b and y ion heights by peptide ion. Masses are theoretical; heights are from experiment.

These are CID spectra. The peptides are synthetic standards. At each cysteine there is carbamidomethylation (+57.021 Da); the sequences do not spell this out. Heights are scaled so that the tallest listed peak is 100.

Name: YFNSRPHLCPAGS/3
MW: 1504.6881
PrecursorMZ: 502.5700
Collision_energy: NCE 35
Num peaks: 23
163.0713 2 y_2
311.1390 4 b_2
331.1612 1 y_4
334.6612 1 b_5++
371.1711 4 y_7++
383.1876 1 b_6++
419.6974 1 y_8++
425.1819 2 b_3
451.7170 2 b_7++
491.1919 7 y_5
508.2591 1 b_8++
541.2640 1 y_10++
588.2744 11 b_9++
598.2855 7 y_11++
636.8008 1 b_10++
668.3151 1 b_5
672.3193 100 b_11++
700.8300 66 b_12++
741.3348 1 y_7
838.3876 1 y_8
902.4268 1 b_7
1015.5108 1 b_8
1175.5415 1 b_9

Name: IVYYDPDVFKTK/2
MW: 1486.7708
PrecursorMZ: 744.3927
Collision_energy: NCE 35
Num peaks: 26
213.1598 3 b_2
248.1605 2 y_2
369.2133 1 y_6++
376.2231 13 b_3
376.2554 13 y_3
417.7396 2 y_7++
475.2531 2 y_8++
523.3239 6 y_4
539.2864 3 b_4
556.7848 3 y_9++
622.3923 12 y_5
638.3164 92 y_10++
654.3134 36 b_5
671.3399 1 b_11++
687.8506 11 y_11++
737.4192 1 y_6
834.4720 100 y_7
866.3931 4 b_7
949.4989 30 y_8
965.4615 3 b_8
1112.5299 30 b_9
1112.5623 30 y_9
1240.6249 2 b_10
1275.6256 31 y_10
1341.6725 1 b_11
1374.6940 1 y_11

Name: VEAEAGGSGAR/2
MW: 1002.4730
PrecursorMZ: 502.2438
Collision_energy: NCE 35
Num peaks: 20
175.1190 20 y_1
229.1183 57 b_2
246.1561 9 y_2
288.1484 4 y_7++
300.1554 29 b_3
303.1775 19 y_3
388.1883 30 y_9++
390.2096 22 y_4
429.1980 44 b_4
447.2310 35 y_5
452.7096 12 y_10++
557.2566 10 b_6
575.2896 46 y_7
614.2780 5 b_7
701.3101 8 b_8
704.3322 23 y_8
758.3315 1 b_9
775.3693 100 y_9
829.3687 4 b_10
904.4119 2 y_10

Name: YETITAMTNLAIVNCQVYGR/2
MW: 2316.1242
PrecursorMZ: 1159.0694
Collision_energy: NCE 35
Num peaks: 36
394.1609 1 b_3
395.2037 9 y_3
494.2722 5 y_4
507.2449 1 b_4
590.3006 1 y_10++
608.2926 1 b_5
622.3307 6 y_5
679.3297 4 b_6
754.3879 1 y_13++
782.3614 18 y_6
810.3702 3 b_7
819.9081 1 y_14++
896.4043 89 y_7
905.9506 1 y_16++
911.4179 2 b_8
962.4926 2 y_17++
995.4727 100 y_8
1025.4608 4 b_9
1077.5377 1 y_19++
1108.5568 56 y_9
1138.5449 15 b_10
1179.5939 52 y_10
1209.5820 10 b_11
1292.6780 19 y_11
1322.6660 11 b_12
1406.7209 19 y_12
1421.7345 12 b_13
1507.7686 25 y_13
1535.7775 2 b_14
1638.8091 16 y_14
1695.8081 1 b_15
1709.8462 7 y_15
1810.8938 7 y_16
1823.8666 2 b_16
1922.9351 6 b_17
1923.9779 8 y_17

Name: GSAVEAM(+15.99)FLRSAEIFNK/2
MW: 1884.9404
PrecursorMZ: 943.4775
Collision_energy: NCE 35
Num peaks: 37
315.1663 4 b_4
408.2242 18 y_3
444.2089 5 b_5
515.2460 4 b_6
521.3082 31 y_4
539.3062 4 y_9++
583.2872 9 b_11++
618.8057 7 b_12++
650.3508 20 y_5
662.2814 4 b_7
683.3270 26 b_13++
686.3581 9 y_11++
721.3879 42 y_6
721.8766 42 y_12++
739.8690 17 b_14++
786.3979 6 y_13++
808.4199 25 y_7
809.3498 7 b_8
813.4033 25 b_15++
870.4247 28 b_16++
871.4507 20 y_15++
922.4339 100 b_9
964.5211 14 y_8
1077.6051 8 y_9
1078.5350 33 b_10
1165.5670 10 b_11
1224.6736 16 y_10
1236.6041 21 b_12
1365.6467 55 b_13
1371.7090 7 y_11
1442.7461 7 y_12
1478.7308 62 b_14
1571.7887 6 y_13
1625.7992 30 b_15
1739.8422 10 b_16
1741.8942 2 y_15
1828.9261 1 y_16